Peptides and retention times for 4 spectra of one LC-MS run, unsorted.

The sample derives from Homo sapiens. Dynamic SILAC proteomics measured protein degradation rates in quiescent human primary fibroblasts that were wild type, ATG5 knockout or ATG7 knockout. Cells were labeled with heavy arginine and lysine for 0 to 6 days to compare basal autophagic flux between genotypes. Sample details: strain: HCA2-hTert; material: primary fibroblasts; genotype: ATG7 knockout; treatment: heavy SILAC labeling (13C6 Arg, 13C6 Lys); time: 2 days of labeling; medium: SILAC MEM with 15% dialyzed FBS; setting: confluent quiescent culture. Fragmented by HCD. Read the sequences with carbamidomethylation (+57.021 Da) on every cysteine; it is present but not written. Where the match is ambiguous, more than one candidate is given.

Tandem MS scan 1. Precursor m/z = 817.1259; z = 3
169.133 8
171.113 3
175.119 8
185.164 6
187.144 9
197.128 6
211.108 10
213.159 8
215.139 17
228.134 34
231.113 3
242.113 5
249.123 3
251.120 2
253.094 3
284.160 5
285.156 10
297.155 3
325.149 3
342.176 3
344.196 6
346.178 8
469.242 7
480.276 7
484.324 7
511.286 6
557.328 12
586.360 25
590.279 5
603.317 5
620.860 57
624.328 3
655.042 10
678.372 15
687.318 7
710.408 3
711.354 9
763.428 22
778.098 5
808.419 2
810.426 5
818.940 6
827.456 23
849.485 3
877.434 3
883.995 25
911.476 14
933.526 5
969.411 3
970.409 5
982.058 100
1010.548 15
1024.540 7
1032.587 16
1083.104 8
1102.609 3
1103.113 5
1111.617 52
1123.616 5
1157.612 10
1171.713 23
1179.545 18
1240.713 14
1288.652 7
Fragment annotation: 169.133 internal-PV-CO, 171.113 internal-GL, 175.119 y1, 185.164 internal-VL-CO, 197.128 internal-PV, 211.108 b2-NH3, 213.159 internal-VL, 228.134 b2, 285.156 b3, 469.242 b5-H2O, 484.324 y4, 620.860 y11 2+, 678.372 y12 2+, 763.428 y14 2+, 818.940 y15-NH3 2+, 827.456 y15 2+, 849.485 y7-NH3, 883.995 y16 2+, 933.526 y17 2+, 982.058 y18 2+, 1024.540 b20-NH3 2+, 1032.587 y19 2+, 1083.104 y20 2+, 1102.609 y21-H2O 2+, 1103.113 y21-NH3 2+, 1111.617 y21 2+, 1240.713 y11
Best match: VQGTTPVLQGLN(deam)GAVFRPEVPLR
Match confidence: 99%
Other candidates: none close
Recorded at 65.7 min

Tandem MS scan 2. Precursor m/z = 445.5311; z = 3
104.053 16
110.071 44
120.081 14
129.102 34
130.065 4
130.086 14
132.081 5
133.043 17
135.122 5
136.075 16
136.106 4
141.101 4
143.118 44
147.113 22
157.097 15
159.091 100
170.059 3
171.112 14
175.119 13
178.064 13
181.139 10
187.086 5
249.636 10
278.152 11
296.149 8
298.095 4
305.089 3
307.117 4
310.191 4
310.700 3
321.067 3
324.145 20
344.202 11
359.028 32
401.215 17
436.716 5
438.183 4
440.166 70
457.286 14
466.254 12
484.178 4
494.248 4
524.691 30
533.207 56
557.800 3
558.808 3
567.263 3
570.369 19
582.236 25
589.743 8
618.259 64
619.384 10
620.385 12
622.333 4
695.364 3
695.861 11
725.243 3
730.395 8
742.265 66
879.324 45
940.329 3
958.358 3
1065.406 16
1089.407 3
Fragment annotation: 104.053 imm(M), 110.071 imm(H), 129.102 a2, 130.086 y1-NH3, 133.043 imm(C(cam)), 143.118 internal-GI-CO, 147.113 y1, 157.097 b2, 159.091 imm(W), 171.112 internal-GI, 278.152 y2, 296.149 internal-WH-CO, 298.095 internal-HC, 305.089 internal-CGS, 324.145 internal-WH, 438.183 y3, 440.166 y7 2+, 484.178 internal-WHC, 494.248 internal-GIWH, 524.691 y8-NH3 2+, 533.207 y8 2+, 582.236 y5, 589.743 y9 2+, 618.259 y10 2+, 725.243 y6-NH3, 742.265 y6, 879.324 y7, 1065.406 y8
Best match: VGIWHCGSCMK
Match confidence: 99%
Other candidates: none close
Recorded at 43.9 min

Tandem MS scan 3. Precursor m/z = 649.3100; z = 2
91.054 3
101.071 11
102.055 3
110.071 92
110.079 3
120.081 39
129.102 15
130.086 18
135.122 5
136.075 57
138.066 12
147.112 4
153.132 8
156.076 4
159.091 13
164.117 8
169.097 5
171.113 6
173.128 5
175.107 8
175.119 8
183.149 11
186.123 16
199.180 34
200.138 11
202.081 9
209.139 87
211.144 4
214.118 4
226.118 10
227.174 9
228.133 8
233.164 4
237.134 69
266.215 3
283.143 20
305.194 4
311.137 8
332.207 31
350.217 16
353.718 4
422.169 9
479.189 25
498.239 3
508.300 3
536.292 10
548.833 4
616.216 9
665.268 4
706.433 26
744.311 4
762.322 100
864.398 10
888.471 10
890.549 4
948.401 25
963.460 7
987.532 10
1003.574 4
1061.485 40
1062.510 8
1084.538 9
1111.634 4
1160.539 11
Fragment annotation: 110.071 imm(H), 129.102 y1-H2O, 130.086 y1-NH3, 147.112 y1, 159.091 imm(W), 209.139 a2, 237.134 b2, 332.207 b3-H2O, 350.217 b3, 422.169 y3, 479.189 y4, 508.300 a4, 536.292 b4, 616.216 internal-PWGCD, 665.268 y5, 744.311 y6-H2O, 762.322 y6, 948.401 y7, 1061.485 y8
Best match: HVLWPWGCDK
Match confidence: 99%
Other candidates: none close
Recorded at 60.9 min

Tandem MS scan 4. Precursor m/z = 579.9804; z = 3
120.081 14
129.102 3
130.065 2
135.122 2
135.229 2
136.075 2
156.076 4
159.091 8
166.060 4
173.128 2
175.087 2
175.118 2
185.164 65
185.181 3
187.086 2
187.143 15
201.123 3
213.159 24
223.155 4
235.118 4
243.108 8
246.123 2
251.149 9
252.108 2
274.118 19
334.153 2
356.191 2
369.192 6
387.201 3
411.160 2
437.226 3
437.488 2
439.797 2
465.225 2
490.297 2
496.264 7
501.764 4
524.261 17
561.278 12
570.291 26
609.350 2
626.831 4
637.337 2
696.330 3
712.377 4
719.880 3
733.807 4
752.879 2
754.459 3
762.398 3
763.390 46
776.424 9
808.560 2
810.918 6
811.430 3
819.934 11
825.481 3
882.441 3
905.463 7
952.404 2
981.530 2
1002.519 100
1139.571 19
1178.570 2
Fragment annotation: 159.091 imm(W), 173.128 internal-LS-CO, 175.118 y1, 185.164 a2, 201.123 internal-LS, 213.159 b2, 223.155 internal-IH-CO, 235.118 internal-HP, 246.123 internal-SW-CO, 251.149 internal-IH, 274.118 internal-SW, 369.192 internal-LSW-H2O, 387.201 internal-LSW, 437.226 internal-WIH, 490.297 y4, 501.764 y9 2+, 524.261 internal-SWIH, 570.291 y10 2+, 626.831 y11 2+, 719.880 y12 2+, 763.390 y13 2+, 776.424 y7, 810.918 y14-H2O 2+, 819.934 y14 2+, 905.463 y8, 1002.519 y9, 1139.571 y10
Best match: VLSWIHPESQATITR
Match confidence: 99%
Other candidates: none close
Recorded at 55.1 min